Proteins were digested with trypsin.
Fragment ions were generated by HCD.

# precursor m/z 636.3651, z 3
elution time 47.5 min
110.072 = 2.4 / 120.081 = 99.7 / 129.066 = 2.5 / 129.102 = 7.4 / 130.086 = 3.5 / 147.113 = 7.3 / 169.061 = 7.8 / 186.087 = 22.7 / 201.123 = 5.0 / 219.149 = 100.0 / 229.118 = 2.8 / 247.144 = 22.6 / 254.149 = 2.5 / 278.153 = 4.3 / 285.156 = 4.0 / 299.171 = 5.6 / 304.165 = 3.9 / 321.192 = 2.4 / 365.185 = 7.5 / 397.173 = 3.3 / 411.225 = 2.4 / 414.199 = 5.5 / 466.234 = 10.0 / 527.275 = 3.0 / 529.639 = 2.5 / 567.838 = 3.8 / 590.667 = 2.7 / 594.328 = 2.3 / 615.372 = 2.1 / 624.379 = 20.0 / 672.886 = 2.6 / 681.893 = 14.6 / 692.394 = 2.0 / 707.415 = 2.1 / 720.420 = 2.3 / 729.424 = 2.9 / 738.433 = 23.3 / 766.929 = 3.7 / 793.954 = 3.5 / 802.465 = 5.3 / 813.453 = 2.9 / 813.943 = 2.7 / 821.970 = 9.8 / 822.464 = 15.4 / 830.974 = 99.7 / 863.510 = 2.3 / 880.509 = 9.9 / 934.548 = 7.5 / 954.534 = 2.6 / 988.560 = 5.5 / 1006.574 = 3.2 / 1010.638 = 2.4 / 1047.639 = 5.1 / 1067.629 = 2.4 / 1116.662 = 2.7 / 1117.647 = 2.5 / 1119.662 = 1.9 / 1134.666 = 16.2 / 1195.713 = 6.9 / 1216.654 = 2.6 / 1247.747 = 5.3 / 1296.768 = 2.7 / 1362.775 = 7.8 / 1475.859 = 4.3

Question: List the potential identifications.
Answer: FVGQLDISIARLKTSMK - high

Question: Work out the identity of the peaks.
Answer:
ion	m/z
a2	219.149
y15²⁺	830.974
imm F	120.081
y13²⁺	738.433
int GQ	186.087
b2	247.144
y11²⁺	624.379
y10	1134.666
y15-NH3²⁺	822.464
y12²⁺	681.893
y4	466.234
y16²⁺	880.509
y15-H2O²⁺	821.970
y12	1362.775
y3	365.185
y8	934.548
y1-H2O	129.102
y1	147.113
int GQL	299.171
int GQLD	414.199
y11	1247.747
y14²⁺	802.465
y9	1047.639
int IS	201.123
y2	278.153
y13	1475.859
int VGQ	285.156
b3	304.165
y10²⁺	567.838
y14-NH3²⁺	793.954
y1-NH3	130.086
y13-H2O²⁺	729.424
int LD	229.118
y10-H2O	1116.662
y12-H2O²⁺	672.886
y10-NH3	1117.647
y5	594.328
y7	863.510
y6	707.415
y11-H2O²⁺	615.372